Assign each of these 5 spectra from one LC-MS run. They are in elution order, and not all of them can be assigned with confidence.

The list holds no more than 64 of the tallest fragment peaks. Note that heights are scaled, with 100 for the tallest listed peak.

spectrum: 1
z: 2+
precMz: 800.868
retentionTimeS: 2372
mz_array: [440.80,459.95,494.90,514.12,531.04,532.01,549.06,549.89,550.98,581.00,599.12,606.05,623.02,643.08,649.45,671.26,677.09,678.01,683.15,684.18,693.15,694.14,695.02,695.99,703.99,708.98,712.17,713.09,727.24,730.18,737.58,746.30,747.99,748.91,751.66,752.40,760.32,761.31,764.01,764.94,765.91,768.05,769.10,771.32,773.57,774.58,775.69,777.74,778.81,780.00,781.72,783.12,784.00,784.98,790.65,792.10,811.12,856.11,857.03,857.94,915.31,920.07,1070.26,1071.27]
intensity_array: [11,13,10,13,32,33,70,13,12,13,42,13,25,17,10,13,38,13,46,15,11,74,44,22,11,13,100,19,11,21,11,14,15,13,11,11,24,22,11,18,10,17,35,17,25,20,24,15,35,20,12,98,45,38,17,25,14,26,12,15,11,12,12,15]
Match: EGEGSATLSM(+15.99)AYAAAR (confidence 30%)
Annotation: 459.95 [b5]; 531.04 [b6]; 769.10 [y7]; 856.11 [y8]; 857.03 [y8 13C]; 1070.26 [y10]

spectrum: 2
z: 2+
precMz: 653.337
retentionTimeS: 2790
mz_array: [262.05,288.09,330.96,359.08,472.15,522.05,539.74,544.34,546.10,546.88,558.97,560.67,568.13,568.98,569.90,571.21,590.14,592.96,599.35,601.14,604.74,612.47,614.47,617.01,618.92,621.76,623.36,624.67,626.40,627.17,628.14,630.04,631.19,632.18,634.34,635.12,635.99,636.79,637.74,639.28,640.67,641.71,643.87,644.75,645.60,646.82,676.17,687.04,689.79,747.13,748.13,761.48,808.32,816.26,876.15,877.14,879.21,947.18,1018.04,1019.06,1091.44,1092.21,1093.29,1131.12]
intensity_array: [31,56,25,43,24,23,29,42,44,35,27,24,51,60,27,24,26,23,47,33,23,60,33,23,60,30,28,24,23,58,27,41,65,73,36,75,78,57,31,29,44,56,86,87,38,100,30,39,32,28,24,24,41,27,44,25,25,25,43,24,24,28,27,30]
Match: AVC(+57.02)VEAGM(+15.99)LALR (confidence 95%)
Annotation: 288.09 [y2]; 330.96 [b3]; 359.08 [y3]; 472.15 [y4]; 558.97 [b5]; 568.13 [y10++]; 601.14 [y5-H2O]; 618.92 [y5]; 630.04 [b6]; 643.87 [parent-H2O++]; 676.17 [y6]; 687.04 [b7]; 747.13 [y7]; 876.15 [y8]; 877.14 [y8 13C]; 947.18 [b9]; 1018.04 [b10]; 1019.06 [b10 13C]; 1131.12 [b11]

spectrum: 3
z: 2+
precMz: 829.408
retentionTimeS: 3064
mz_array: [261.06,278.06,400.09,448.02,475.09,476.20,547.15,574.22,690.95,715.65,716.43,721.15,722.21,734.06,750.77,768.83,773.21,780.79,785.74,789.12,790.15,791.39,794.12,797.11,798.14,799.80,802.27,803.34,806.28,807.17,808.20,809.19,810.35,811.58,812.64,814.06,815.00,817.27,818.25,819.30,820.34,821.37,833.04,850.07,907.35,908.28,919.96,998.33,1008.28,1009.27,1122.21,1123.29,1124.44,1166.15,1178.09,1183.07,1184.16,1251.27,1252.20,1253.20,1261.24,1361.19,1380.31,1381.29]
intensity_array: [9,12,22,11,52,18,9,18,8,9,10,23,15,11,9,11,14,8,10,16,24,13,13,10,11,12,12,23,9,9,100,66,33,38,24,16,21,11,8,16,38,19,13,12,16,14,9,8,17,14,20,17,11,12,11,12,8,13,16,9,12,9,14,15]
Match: YNEENTVSFVTLNK (confidence 99%)
Annotation: 261.06 [y2]; 278.06 [b2]; 475.09 [y4]; 476.20 [y4 13C]; 574.22 [y5]; 721.15 [y6]; 734.06 [b6-NH3]; 808.20 [y7]; 809.19 [y7 13C]; 820.34 [parent-H2O++]; 833.04 [b7-NH3]; 850.07 [b7]; 907.35 [y8]; 1008.28 [y9]; 1122.21 [y10]; 1123.29 [y10 13C]; 1251.27 [y11]; 1380.31 [y12 or b12-NH3]

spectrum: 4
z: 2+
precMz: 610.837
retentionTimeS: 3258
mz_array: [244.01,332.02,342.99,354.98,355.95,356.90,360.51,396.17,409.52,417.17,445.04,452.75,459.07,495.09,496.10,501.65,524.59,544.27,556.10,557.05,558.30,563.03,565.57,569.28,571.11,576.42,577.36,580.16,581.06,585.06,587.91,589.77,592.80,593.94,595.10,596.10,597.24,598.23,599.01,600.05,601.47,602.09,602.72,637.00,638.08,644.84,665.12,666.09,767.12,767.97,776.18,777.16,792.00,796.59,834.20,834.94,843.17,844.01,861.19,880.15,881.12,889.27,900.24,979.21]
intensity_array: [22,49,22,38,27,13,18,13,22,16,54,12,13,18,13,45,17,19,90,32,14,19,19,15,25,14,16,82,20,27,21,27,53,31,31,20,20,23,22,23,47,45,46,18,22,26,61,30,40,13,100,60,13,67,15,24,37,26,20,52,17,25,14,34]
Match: AFLLYGPPGTGK (confidence 40%)
Annotation: 332.02 [b3]; 417.17 [a4]; 445.04 [b4 or y9++]; 459.07 [y5]; 501.65 [y10++]; 556.10 [y6]; 557.05 [y6 13C]; 580.16 [a5]; 601.47 [parent-H2O++]; 665.12 [b6]; 666.09 [b6 13C]; 776.18 [y8]; 777.16 [y8 13C]; 889.27 [y9]

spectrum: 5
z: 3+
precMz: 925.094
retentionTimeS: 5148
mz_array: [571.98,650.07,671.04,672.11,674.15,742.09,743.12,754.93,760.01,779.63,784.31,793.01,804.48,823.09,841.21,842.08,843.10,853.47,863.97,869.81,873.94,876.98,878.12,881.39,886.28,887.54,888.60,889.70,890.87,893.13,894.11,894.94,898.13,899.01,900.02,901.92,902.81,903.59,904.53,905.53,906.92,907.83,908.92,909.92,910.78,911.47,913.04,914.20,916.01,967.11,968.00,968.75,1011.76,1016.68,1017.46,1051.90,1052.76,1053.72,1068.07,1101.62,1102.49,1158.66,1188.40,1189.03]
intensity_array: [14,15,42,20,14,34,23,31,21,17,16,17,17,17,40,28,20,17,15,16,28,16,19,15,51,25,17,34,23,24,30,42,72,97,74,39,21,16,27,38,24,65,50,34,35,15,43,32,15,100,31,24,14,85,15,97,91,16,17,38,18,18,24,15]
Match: unknown

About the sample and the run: The enzyme used for digestion was trypsin. Fragmented using CID. Low-resolution MS/MS; allow 0.5 m/z on fragment masses.